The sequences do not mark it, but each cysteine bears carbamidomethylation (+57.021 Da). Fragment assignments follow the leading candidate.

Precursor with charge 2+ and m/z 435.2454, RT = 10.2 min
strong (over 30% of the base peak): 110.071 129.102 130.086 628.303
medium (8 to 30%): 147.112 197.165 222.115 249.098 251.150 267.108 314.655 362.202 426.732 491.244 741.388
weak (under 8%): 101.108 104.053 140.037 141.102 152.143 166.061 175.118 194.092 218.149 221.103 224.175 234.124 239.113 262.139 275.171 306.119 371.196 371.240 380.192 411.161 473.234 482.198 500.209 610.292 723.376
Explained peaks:
a1 101.108
immonium H 110.071
y1-H2O 129.102
y1-NH3 130.086
y1 147.112
y2 218.149
b2-H2O 224.175
internal HE-CO 239.113
internal HE-H2O 249.098
internal IH 251.150
internal HE 267.108
y3 275.171
y6++ 314.655
y4 362.202
y7++ 371.196
internal IHE 380.192
internal HESG 411.161
parent-NH3++ 426.732
y5-H2O 473.234
y5 491.244
y6-H2O 610.292
y6 628.303
b7 723.376
y7 741.388
Peptide candidates:
1. KIHESGAK (almost certain)
Monoisotopic mass: 868.4767 Da
Precursor mass error: -0.5 ppm
Intensity explained: 82%
Bonds covered: 7 of 7
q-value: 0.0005
Order not shown by the fragments: none

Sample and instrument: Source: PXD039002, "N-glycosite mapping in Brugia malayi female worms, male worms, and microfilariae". Material from Brugia malayi was analysed. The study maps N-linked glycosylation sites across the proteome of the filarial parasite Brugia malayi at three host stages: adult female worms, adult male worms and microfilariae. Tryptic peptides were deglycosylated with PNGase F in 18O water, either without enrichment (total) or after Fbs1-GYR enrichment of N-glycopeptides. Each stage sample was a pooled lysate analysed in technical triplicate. Experimental condition: material: microfilariae; time: microfilariae; treatment: PNGase F deglycosylation in 18O water; extract: total tryptic peptides (no enrichment). Protein digestion was performed with trypsin. The peptide ions were fragmented by HCD; the mass spectrometer was Q Exactive.